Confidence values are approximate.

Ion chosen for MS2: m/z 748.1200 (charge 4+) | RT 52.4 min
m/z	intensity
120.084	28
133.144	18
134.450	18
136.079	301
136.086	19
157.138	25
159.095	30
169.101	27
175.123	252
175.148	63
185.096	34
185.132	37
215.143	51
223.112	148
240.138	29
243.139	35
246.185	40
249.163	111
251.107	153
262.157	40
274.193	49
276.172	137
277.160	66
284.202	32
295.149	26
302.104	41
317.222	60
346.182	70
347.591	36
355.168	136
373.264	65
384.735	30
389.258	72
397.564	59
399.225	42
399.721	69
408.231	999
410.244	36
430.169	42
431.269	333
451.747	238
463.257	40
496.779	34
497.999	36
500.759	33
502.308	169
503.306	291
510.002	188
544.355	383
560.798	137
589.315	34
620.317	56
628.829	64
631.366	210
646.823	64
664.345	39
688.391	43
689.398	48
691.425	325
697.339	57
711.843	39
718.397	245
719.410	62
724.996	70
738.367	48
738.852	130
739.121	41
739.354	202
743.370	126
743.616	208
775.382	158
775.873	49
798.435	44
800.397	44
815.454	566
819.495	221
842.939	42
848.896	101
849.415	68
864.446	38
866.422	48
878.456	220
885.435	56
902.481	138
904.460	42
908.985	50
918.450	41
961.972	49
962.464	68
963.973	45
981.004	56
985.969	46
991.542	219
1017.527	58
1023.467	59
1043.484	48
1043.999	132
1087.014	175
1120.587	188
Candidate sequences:
#1 DSARPMLEGVKYLC[+57.0215]IPAADSPSQNLTR (prob. 60%)
Precursor neutral mass: 2988.451 Da
Peaks accounted for: y3+ 389.258 | y6+ 718.397 | y8+ 902.481 | y8++ 451.747 | y8-NH3+ 885.435 | parent-H2O++++ 743.616 | imm Y 136.079

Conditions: The sample analysed here came from Homo sapiens. Fragmentation by HCD.